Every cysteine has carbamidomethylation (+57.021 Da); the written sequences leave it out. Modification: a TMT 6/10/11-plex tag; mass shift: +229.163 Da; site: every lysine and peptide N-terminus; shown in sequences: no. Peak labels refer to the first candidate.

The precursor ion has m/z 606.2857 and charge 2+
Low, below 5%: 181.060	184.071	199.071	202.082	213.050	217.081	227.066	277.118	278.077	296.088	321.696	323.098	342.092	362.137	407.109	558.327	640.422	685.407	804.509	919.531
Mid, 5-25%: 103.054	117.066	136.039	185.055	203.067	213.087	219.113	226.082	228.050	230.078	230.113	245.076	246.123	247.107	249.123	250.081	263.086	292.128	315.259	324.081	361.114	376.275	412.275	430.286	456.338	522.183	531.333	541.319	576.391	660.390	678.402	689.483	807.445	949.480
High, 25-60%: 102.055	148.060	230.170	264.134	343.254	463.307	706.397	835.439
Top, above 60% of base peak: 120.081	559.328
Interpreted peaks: E immonium (102.06) | F immonium (120.08) | y1 (148.06) | internal SE-H2O (199.07) | internal ND-CO (202.08) | internal SE (217.08) | internal ND (230.08) | whole tag (230.17) | y2-H2O (245.08) | internal EF-CO (249.12) | y2 (263.09) | internal EF (277.12) | a1 (315.26) | b1 (343.25) | b2-H2O (412.28) | b2 (430.29) | a3 (531.33) | b3-H2O (541.32) | b3 (559.33) | a4 (678.40) | b4 (706.40) | a5 (807.45) | b5 (835.44) | b6 (949.48)
Proposed peptide: ISEFENDE (99%)
Modified residues: only the fixed ones | Elemental formula: C49[13C]4H79N10[15N]O21 | Monoisotopic mass: 1210.5557 Da | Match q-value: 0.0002 | Specificity: one end was not made by the enzyme | Order not fixed by the main ion series: none

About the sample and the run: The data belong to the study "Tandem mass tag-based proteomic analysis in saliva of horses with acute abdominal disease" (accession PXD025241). Organism of origin: Equus caballus. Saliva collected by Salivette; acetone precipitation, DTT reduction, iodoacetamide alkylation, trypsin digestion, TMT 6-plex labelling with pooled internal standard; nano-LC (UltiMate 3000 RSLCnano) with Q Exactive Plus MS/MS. Cleaved with trypsin. Run on Q Exactive Plus.